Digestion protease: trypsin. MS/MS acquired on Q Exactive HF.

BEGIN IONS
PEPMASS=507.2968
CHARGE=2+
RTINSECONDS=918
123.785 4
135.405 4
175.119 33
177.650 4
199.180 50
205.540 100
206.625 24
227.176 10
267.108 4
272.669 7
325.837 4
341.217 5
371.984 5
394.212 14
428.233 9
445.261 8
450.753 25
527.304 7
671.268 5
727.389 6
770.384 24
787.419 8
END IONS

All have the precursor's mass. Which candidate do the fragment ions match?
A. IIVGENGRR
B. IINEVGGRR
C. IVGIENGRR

B.

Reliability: 99%
Peak assignments: y1 at 175.119, y4 at 445.261, y5++ at 272.669, y7 at 787.419, y7++ at 394.212, y8++ at 450.753, b2 at 227.176, b3 at 341.217, y4-NH3 at 428.233, y5-NH3 at 527.304, y7-NH3 at 770.384, a2 at 199.180